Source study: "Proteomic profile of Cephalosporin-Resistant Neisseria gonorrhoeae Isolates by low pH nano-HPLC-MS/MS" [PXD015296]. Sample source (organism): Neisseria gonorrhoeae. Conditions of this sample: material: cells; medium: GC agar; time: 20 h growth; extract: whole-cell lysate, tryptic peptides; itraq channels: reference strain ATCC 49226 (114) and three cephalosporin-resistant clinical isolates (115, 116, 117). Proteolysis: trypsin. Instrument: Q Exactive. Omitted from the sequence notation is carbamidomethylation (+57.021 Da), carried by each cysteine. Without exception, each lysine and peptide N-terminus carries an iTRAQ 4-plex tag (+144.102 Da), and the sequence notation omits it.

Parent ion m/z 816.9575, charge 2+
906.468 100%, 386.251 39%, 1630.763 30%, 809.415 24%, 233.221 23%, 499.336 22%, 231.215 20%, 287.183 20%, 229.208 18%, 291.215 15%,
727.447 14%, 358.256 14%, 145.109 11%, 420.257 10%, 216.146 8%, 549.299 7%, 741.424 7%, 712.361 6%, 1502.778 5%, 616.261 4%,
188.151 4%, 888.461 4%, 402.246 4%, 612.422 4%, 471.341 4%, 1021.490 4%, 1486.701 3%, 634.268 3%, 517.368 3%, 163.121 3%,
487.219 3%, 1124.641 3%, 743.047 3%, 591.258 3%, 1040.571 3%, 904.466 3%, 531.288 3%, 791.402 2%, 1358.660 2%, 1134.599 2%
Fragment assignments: 291.215: y1, 420.257: y2, 549.299: y3, 712.361: y4, 809.415: y5, 906.468: y6, 1021.490: y7, 216.146: b1, 287.183: b2, 386.251: b3, 499.336: b4, 612.422: b5, 727.447: b6, 402.246: y2-H2O, 531.288: y3-H2O, 791.402: y5-H2O, 888.461: y6-H2O, 188.151: a1, 358.256: a3, 471.341: a4, 487.219: PPYE internal, 616.261: PPYEE internal, 145.109: cleaved tag
Proposed peptide: AAVLIDPPYEEK
Certainty: very strong, 99%
Other contenders: none close
Mods: only the fixed ones
Chemical formula: C70[13C]6H121N15[15N]2O22
Intensity explained: 71%
Bond coverage: 11 of 11
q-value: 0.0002
From protein: Ribosomal RNA large subunit methyltransferase J (rlmJ, Q5F8C6)
Protein positions: 160-171
Order not fixed by the main ion series: none